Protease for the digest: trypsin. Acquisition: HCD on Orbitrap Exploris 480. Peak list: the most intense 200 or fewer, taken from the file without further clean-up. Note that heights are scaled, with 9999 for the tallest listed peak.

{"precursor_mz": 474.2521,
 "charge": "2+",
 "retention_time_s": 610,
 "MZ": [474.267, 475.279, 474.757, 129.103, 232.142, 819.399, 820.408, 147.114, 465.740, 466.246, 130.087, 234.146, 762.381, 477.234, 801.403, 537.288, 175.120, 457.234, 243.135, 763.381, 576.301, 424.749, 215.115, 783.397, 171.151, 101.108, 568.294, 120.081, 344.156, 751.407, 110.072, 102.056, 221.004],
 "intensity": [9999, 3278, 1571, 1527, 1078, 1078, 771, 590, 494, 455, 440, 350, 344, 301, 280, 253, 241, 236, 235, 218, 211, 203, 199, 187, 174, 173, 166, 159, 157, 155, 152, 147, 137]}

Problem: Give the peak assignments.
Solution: y1-18 (129.103), y7 (819.399), y7 isotope (820.408), y1 (147.114), precursor-17^2 (465.740), precursor-17^2 isotope (466.246), y1-17 (130.087), y6 (762.381), y4 (477.234), b7 (801.403), y6 isotope (763.381), y5 (576.301), a1 (101.108), b5-17 (568.294), imm(E) (102.056)

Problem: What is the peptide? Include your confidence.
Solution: KGWVNSEK
Chance of being right: 99%

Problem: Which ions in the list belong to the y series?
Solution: y1, y4, y5, y6 and y7.

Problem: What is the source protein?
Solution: Ribonuclease H (rnhA, A0A4P6HMN7, Solidesulfovibrio carbinolicus), residues 96 to 103.

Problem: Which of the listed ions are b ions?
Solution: b7.

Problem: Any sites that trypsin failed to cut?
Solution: n = 1; after K1.